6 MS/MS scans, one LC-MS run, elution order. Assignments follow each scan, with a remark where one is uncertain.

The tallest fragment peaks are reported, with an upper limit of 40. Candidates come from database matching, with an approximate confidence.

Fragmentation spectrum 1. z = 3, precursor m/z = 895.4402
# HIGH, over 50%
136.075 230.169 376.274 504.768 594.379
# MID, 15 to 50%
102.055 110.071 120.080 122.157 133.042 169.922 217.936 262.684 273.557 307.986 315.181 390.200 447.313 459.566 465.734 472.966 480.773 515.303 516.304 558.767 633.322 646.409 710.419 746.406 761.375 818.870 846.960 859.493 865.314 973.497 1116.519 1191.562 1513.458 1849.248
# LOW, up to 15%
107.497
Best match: [TMT6plex]-RQDWDGELYEN[Deamidated]GSFYFAK[TMT6plex]
Certainty: 0.80
Other contenders: anything else - 0.20
Precursor neutral mass: 2683.299 Da
Peak annotations:
immonium E	102.055
immonium F	120.080
immonium Y	136.075
whole tag	230.169
b(3)^2	315.181
y(1)	376.274
y(2)	447.313
b(5)^2	465.734
b(7)^2	558.767
y(3)	594.379
b(10)^2	761.375
b(11)^2	818.870
b(7)	1116.519

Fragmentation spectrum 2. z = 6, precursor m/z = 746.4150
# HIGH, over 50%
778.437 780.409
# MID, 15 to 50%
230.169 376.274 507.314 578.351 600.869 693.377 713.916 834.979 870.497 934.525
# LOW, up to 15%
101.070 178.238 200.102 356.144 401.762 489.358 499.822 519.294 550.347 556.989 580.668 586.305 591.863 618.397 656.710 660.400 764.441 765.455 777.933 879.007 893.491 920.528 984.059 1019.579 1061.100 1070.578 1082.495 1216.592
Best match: [TMT6plex]-QSK[TMT6plex]PVTTPEEIAQVATISAN[Deamidated]GDK[TMT6plex]EIGNIISDAMK[TMT6plex]
Certainty: 0.80
Other contenders: [TMT6plex]-QSK[TMT6plex]PVTTPEEIAQVATISANGDK[TMT6plex]EIGN[Deamidated]IISDAMK[TMT6plex] - 0.15
The peaks do not settle the modification site.
Precursor neutral mass: 4472.446 Da
Peak annotations, taking the likeliest candidate:
immonium Q	101.070
internal AQ	200.102
whole tag	230.169
internal PEE	356.144
y(1)	376.274
b(3)^2	401.762
b(5)^2	499.822
y(2)	507.314
b(6)^2	550.347
y(3)	578.351
b(7)-18^2	591.863
b(7)^2	600.869
y(4)	693.377
b(9)^2	713.916
b(10)^2	778.437
y(5)	780.409
b(11)^2	834.979
b(12)^2	870.497
y(6)	893.491
b(13)^2	934.525
b(14)^2	984.059
b(15)^2	1019.579
b(16)-18^2	1061.100

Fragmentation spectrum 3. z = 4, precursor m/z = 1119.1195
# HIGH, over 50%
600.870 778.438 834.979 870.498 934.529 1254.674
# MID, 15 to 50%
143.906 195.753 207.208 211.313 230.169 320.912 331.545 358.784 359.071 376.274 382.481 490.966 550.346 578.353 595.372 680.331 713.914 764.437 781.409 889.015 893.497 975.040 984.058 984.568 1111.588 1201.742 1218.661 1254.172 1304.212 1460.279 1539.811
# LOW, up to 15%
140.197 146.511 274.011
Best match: [TMT6plex]-QSK[TMT6plex]PVTTPEEIAQVATISAN[Deamidated]GDK[TMT6plex]EIGNIISDAMK[TMT6plex]
Certainty: 0.90
Precursor neutral mass: 4472.449 Da
Peak annotations:
whole tag	230.169
y(1)	376.274
b(6)^2	550.346
y(3)	578.353
b(7)^2	600.870
b(9)^2	713.914
b(10)^2	778.438
b(11)^2	834.979
b(12)^2	870.498
y(12)^2	889.015
y(6)	893.497
b(13)^2	934.529
y(14)^2	975.040
b(14)^2	984.058
b(14)^2 isotope	984.568
y(17)^2	1111.588
y(19)^2	1218.661
y(20)^2	1254.172
b(20)-17^2	1254.674

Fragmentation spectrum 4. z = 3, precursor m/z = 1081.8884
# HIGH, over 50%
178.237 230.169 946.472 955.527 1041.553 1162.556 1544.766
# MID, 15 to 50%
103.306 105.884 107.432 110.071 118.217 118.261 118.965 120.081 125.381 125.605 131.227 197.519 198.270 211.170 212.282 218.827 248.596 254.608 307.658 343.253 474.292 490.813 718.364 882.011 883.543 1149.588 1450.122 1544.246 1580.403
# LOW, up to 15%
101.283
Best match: [TMT6plex]-IMEDLDTN[Deamidated]GDK[TMT6plex]ELNFEEFSILVGR
Certainty: 0.85
Other contenders: anything else - 0.15
Precursor neutral mass: 3242.643 Da
Peak annotations:
immonium F	120.081
whole tag	230.169
b(1)	343.253
b(2)	474.292
b(4)	718.364
b(6)	946.472
y(14)^2	955.527
y(16)^2	1041.553
y(18)^2	1149.588
b(8)	1162.556

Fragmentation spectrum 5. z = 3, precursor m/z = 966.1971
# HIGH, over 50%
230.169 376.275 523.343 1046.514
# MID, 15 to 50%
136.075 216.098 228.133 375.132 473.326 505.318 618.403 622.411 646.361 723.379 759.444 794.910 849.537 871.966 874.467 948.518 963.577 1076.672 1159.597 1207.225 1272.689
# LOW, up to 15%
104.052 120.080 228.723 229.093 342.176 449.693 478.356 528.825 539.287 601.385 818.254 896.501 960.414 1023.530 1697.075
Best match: [TMT6plex]-SVTELN[Deamidated]GDIITNTMTLNNIVFK[TMT6plex]
Certainty: 0.90
Precursor neutral mass: 2895.569 Da
Peak annotations:
immonium M	104.052
immonium F	120.080
internal TN	216.098
internal LN	228.133
internal NN	229.093
whole tag	230.169
internal LNN	342.176
y(1)	376.275
y(2)	523.343
y(3)	622.411
b(4)	646.361
b(5)	759.444
y(5)	849.537
b(6)	874.467
y(6)	963.577
b(8)	1046.514
y(7)	1076.672
b(9)	1159.597
b(10)	1272.689

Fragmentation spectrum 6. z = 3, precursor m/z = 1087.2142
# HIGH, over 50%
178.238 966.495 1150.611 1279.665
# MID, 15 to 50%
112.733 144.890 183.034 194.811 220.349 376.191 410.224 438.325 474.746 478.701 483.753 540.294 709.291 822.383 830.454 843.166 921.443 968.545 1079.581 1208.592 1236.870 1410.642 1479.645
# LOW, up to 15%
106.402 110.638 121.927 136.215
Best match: [TMT6plex]-TLYETELAELQSQISDTSVVLSMDNSR selected as M+1
Certainty: 0.90
Precursor neutral mass: 3258.621 Da (M+1 peak)
Peak annotations:
y(3)	376.191
y(6)	709.291
y(7)	822.383
y(8)	921.443
b(6)	966.495
b(7)	1079.581
b(8)	1150.611
y(11)	1208.592
b(9)	1279.665
y(13)	1410.642

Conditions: Species: Felis catus. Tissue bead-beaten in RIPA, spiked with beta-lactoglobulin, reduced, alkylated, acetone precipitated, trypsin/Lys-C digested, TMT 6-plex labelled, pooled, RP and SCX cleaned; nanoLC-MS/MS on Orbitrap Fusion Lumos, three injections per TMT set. Experimental condition: material: kidney cortex. Protease: trypsin. The experiment used Orbitrap Fusion Lumos as its mass spectrometer.